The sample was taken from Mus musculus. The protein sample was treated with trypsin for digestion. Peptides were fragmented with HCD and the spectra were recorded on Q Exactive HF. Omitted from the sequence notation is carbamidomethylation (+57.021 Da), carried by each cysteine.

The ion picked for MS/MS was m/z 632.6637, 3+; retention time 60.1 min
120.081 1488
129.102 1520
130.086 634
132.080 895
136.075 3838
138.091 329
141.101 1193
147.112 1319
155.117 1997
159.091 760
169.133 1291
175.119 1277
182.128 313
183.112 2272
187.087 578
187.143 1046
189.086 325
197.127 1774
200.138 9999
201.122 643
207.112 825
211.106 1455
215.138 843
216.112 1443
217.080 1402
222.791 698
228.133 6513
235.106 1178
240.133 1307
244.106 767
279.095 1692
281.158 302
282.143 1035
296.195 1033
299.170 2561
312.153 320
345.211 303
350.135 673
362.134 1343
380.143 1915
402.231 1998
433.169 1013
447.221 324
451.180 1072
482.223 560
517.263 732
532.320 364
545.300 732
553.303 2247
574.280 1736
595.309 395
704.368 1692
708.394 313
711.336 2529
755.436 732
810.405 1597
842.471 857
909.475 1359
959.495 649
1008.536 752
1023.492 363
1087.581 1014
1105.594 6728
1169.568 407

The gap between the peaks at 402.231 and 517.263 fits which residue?
The residue mass of asparagine (N) with deamidation is 115.027, which matches the gap of 115.032.

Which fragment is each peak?
200.138  a(2)
1105.594  y(11)
228.133  b(2)
136.075  imm. Y
299.170  b(3)
711.336  y(7)
553.303  y(11)^2
402.231  y(4)
380.143  internal YDT
197.127  internal PV
574.280  y(6)
279.095  internal YD
810.405  y(8)
129.102  y(1)-H2O
211.106  b(2)-NH3
217.080  internal DT
909.475  y(9)
362.134  internal YDT-H2O
147.112  y(1)
169.133  internal PV-CO
235.106  internal AY
451.180  internal AYDT
187.143  internal TL-CO
282.143  b(3)-NH3
296.195  internal PVV
1087.581  y(11)-H2O
215.138  internal TL
207.112  internal AY-CO
1008.536  y(10)
517.263  y(5)
350.135  internal AYD
130.086  y(1)-NH3
532.320  internal PVVVH
189.086  internal DT-CO
345.211  y(3)
281.158  b(3)-H2O

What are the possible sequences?
NLAYDTLPVVVHGN(+0.98)GPTK, confident, 99%

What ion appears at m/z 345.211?
m/z 345.211 corresponds to y(3), i.e. the last 3 residues (PTK), charge 1+.

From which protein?
Procollagen-lysine,2-oxoglutarate 5-dioxygenase 1 (Plod1, Q9R0E2), residues 231 to 248 (not unique: other genes encoding it, 1).